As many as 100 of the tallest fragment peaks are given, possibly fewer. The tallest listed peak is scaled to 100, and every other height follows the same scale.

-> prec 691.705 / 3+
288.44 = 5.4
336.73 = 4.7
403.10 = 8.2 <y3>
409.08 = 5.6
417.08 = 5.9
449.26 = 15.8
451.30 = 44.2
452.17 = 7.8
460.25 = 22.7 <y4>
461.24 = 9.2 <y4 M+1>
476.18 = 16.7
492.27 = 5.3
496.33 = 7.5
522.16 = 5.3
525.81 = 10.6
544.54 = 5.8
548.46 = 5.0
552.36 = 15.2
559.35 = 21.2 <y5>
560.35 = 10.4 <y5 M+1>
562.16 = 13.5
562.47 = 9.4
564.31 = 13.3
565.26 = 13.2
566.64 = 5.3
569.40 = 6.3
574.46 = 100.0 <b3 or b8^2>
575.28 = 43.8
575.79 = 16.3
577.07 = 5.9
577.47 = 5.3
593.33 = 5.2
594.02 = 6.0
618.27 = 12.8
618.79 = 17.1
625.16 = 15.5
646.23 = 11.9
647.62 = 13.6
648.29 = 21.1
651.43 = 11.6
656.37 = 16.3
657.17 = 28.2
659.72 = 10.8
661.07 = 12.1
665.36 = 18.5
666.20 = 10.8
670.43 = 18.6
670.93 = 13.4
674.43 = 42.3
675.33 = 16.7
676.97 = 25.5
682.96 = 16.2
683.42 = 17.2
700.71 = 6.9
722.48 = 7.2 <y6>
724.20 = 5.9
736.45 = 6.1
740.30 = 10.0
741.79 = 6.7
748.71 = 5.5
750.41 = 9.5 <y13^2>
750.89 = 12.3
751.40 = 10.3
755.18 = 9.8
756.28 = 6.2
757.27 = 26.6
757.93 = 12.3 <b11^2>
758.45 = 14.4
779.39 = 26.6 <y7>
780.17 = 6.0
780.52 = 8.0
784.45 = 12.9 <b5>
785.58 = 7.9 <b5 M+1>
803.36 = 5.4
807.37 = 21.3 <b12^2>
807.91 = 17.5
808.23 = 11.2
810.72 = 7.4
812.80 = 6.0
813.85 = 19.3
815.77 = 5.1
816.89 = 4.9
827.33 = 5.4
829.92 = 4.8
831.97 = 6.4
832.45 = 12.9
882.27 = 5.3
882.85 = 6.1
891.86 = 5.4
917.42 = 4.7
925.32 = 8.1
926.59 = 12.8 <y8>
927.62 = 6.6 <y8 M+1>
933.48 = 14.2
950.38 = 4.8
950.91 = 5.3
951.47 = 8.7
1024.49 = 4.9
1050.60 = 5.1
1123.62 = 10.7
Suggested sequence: [TMTpro]-GLVPLSEM[Oxidation]FGYVGDLR (90%)
PTMs: a TMTpro tag on the N-terminus and oxidation on M8
Formula: C88[13C]7H150N20[15N]2O27S
Share of listed intensity explained: 23%
Cleavages seen: 8 of 15
Source protein: Elongation factor G (fusA, A0ABY3WDV1)

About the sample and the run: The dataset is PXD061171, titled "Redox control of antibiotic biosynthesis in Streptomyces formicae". The material is from Streptomyces formicae. Conditions of this sample: material: whole-cell biomass; medium: SFM agar; time: 5 days growth. The protease here was trypsin. Fragment spectra were generated by CID and measured on Orbitrap Eclipse. The fragment scans are low resolution (about ±0.5 m/z).